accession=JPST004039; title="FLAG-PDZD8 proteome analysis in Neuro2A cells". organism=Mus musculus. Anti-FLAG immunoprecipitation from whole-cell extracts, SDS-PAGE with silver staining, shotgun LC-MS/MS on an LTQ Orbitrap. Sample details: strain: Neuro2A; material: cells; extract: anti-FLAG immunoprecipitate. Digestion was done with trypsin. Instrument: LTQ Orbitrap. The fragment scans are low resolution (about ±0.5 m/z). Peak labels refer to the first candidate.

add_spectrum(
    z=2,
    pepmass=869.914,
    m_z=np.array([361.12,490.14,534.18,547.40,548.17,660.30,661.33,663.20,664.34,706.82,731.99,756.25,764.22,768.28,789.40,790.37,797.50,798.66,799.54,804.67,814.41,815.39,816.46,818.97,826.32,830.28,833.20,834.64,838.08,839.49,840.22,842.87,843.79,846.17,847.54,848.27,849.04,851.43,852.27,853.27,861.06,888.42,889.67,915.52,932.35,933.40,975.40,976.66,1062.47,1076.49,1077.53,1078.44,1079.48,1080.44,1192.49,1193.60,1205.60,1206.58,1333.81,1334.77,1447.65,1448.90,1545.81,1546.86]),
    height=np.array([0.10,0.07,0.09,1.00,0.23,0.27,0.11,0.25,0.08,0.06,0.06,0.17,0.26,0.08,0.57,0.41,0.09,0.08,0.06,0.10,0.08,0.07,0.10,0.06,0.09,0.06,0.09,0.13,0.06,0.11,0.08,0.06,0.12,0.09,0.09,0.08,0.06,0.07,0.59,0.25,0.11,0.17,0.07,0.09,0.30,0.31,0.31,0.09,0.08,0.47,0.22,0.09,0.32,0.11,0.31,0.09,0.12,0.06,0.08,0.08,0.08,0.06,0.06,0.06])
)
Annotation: 361.12 [y3+]; 490.14 [y4+]; 547.40 [y5+]; 660.30 [y6+]; 789.40 [y7+]; 888.42 [y8+]; 975.40 [y9+]; 1076.49 [y10+]; 1205.60 [y11+]; 768.28 [y14++]; 534.18 [b4+]; 663.20 [b5+]; 764.22 [b6+]; 851.43 [b7+]; 1079.48 [b9+]; 1192.49 [b10+]; 833.20 [b7-H2O+]; 932.35 [b8-H2O+]; 933.40 [b8-NH3+]; 1062.47 [b9-NH3+]; 861.06 [p-H2O++]; 661.33 [y6+ 13C]; 664.34 [b5+ 13C]; 1077.53 [y10+ 13C]; 1080.44 [b9+ 13C]; 1193.60 [b10+ 13C]; 1206.58 [y11+ 13C]
Best candidate: (+57.02)-FSNQETSVEIGESVR
ID confidence: fairly confident, 85%
Other candidates: another sequence or form (doubtful, 15%)
Modified residues: carbamidomethylation on the N-terminus | Theoretical neutral mass: 1737.8170 Da | Backbone bonds with an ion: 10 of 14 | Residues the ladder does not order: S2-Q4, S13-R15